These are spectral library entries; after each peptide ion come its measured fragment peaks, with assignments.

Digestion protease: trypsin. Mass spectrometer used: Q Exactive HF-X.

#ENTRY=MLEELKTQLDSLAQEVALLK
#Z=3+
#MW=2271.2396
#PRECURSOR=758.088
       m/z  abundance        Ion
--------------------------------
   217.137        100        a2+
   871.524         36        y8+
   129.102         31    y1-H2O+
   245.132         25        b2+
   800.487         20        y7+
   172.115         19
   104.053         19     imm. M
   672.429         18        y6+
   147.113         15        y1+
   444.318         13        y4+
   260.196         13        y2+
  1071.637         13       y10+
   120.081         11
  1186.668         11       y11+
   259.092          9 internal EE
   373.281          8        y3+
   130.086          8    y1-NH3+
   543.386          8        y5+
  1528.854          8       y14+
   984.605          7        y9+
   101.071          7     imm. Q
   201.123          7 internal SL
   173.128          6 internal SL-CO
   783.465          6    y7-NH3+
   612.334          6
   973.502          6        b8+
   316.150          6 internal LDS
   242.186          6    y2-H2O+
   258.108          6 internal QE
   616.297          6        b5+
  1288.652          6       b11+
   215.832          6
  1014.568          6      y18++
   200.103          5 internal AQ
  1026.517          5
   411.186          5
  1114.596          5
   372.178          5 internal LEE
   786.436          5
   958.482          5
   729.376          5
  1299.763          5       y12+
   243.133          5 internal LE
   828.981          5      y15++
   374.175          5        b3+
   136.075          5
   885.522          5      y16++
   503.217          4        b4+
   391.741          4   y7-H2O++
  1114.459          4
  1157.598          4
  1270.634          4   b11-H2O+
  1006.055          4  y18-NH3++
   303.426          4
   458.225          4 internal TQLD
   187.071          4
   185.128          4 internal LA
   915.468          4
   213.159          4
   957.494          4
   298.138          4 internal LDS-H2O
  1565.137          4
   185.165          4
   110.071          4
Conf.: almost certain, 99%

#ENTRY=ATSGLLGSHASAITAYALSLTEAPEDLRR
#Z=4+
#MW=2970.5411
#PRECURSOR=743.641
       m/z  abundance        Ion
--------------------------------
   903.472        100      y16++
   817.430         88      y14++
   735.898         73      y13++
  1039.048         72      y19++
   145.097         70        a2+
   700.379         70      y12++
  1074.567         64      y20++
   643.838         62      y11++
   933.824         61     y27+++
   852.948         60      y15++
   173.092         53        b2+
   136.075         52     imm. Y
   100.076         44
   444.304         33        y3+
   995.532         33      y18++
   848.112         30     y24+++
   960.014         30      y17++
   175.119         29        y1+
  1215.123         29      y23++
  1053.531         28       b12+
   258.144         27 internal SGL
   428.734         26       y7++
   110.071         22     imm. H
  1143.096         22      y21++
   155.081         22    b2-H2O+
   600.322         22      y10++
   543.779         19       y9++
   810.416         19     y23+++
   120.081         18
   127.086         18
   762.400         17     y21+++
  1166.616         16       b13+
   129.102         16
   110.060         16
   242.113         15    b3-H2O+
   768.401         14    y6-NH3+
   235.107         14 internal AY
   785.424         14        y6+
   927.821         13
   222.655         13       y3++
  1035.519         13   b12-H2O+
   982.493         12       b11+
   881.449         11
   625.329         11  b14-H2O++
   856.465         10        y7+
   299.135         10    b4-H2O+
   518.264         10  b12-H2O++
  1069.528         10    y9-NH3+
   173.128         10
   207.113         10 internal AY-CO
   634.330          9      b14++
   839.437          9    y7-NH3+
   353.156          9 internal GSHA
   652.341          9
   282.119          9 internal GSH
   723.378          9
   412.218          8    b5-H2O+
   430.228          8        b5+
  1186.611          8      y22++
   171.112          8 internal GL
   624.304          8
   885.805          8     y25+++
   393.216          8       y6++
   209.103          8 internal HA
Conf.: almost certain, 99%

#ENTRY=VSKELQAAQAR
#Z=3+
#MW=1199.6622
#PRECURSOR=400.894
       m/z  abundance        Ion
--------------------------------
   458.236        100
   230.077         78
   129.102         64
   516.289         48        y5+
   175.119         35        y1+
   886.472         33        y8+
   445.251         28        y4+
   374.215         21        y3+
   757.433         20        y7+
   216.134         20
   232.140         16
   644.344         16        y6+
   627.322         14    y6-NH3+
   345.178         13 internal SKE
   212.067         11
   486.268         11
   229.622         10
   213.051         10
   571.321          9
   551.306          9      y10++
   361.183          9
   458.269          8
   869.445          8    y8-NH3+
   265.171          8
   313.673          7
   159.113          7        a2+
   418.994          7
   158.093          7    y1-NH3+
   507.790          7       y9++
   101.071          7     imm. Q
   357.188          7    y3-NH3+
   202.082          6
   110.071          6
   369.157          6
   130.086          6
   391.749          6
   185.056          6
   392.242          5
   303.436          5
   430.265          5
  1116.982          5
   115.087          5
   327.167          5 internal SKE-H2O
   740.408          5    y7-NH3+
   198.124          5
   306.840          5
   187.108          5        b2+
   333.213          5
   475.288          4
   147.922          4
   143.045          4
   441.214          4
   557.624          4
   399.224          4
   308.082          4
   147.113          4
  1009.020          4
   246.157          4        y2+
   440.228          4
   604.847          4
   444.248          4        b4+
   360.246          4
   586.317          3
   199.108          3
Conf.: almost certain, 99%